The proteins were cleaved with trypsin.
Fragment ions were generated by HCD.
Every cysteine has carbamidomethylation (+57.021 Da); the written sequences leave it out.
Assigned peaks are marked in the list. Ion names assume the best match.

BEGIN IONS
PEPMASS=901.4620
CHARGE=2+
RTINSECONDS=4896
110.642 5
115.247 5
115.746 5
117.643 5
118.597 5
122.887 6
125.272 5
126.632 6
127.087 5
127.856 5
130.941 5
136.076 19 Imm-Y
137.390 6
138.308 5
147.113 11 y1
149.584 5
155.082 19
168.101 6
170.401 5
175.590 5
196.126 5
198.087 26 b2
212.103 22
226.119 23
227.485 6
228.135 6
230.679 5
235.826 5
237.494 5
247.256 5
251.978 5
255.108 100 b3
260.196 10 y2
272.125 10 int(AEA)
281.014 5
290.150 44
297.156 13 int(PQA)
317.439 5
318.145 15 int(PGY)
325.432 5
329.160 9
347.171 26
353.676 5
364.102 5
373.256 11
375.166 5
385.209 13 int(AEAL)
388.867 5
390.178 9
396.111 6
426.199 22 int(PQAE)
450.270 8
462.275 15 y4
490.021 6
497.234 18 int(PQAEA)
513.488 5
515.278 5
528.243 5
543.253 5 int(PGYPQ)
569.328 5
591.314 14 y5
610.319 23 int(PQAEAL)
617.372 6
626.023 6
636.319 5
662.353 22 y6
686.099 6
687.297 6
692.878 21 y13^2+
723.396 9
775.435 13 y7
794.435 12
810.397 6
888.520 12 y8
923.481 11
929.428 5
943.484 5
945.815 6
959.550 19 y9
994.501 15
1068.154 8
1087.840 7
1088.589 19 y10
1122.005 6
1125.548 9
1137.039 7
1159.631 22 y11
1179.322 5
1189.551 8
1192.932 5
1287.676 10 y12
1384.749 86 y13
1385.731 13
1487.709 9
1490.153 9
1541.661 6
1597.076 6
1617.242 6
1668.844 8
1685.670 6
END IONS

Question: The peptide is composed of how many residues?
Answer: Number of residues: 17.

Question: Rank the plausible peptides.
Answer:
1) [Carbamyl]-GPGYPQAEALLAEAMLK [99%]

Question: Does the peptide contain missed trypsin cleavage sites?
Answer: Zero.

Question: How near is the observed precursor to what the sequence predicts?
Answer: The deviation from the calculated m/z of 901.4613 is +0.8 ppm.